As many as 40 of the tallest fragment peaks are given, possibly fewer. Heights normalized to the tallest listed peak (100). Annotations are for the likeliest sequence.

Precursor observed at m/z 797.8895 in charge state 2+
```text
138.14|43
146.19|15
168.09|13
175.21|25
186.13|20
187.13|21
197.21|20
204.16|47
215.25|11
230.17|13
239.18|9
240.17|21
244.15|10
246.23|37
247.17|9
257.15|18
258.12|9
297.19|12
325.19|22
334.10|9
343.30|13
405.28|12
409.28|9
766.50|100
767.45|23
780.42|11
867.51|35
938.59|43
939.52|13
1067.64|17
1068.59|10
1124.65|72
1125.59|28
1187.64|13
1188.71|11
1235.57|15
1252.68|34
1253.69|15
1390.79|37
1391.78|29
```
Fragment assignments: 175.21 y1 +R; 405.28 y3 +TE; 766.50 y6 +PTY; 867.51 y7 +T; 938.59 y8 +A; 1067.64 y9 +E; 1124.65 y10 +G; 1252.68 y11 +Q; 215.25 b2 +LT; 343.30 b3 +Q; 1235.57 y11-NH3; 197.21 b2-H2O; 325.19 b3-H2O; 187.13 a2; 767.45 y6 isotope; 939.52 y8 isotope; 1068.59 y9 isotope; 1125.59 y10 isotope; 1253.69 y11 isotope
First choice: LTQQGEATPTYTER (99%)
Modifications: none; Monoisotopic mass: 1593.7635 Da; Precursor mass error: +0.6 ppm; Bonds covered: 9 of 13; From protein: Uncharacterized protein LOC551566 (LOC551566, A0A7M7L9E6); Residues: 3085-3098; Taxon: Apis mellifera; Neutral mass: 1593.764 Da

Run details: The specimen is from Apis mellifera. Sample details: material: hemocytes; extract: cell-surface tryptic shaving peptides. Proteins were proteolysed with trypsin. The instrument was Orbitrap Exploris 240, and the fragmentation method was HCD. The fragment scans are low resolution (about ±0.5 m/z).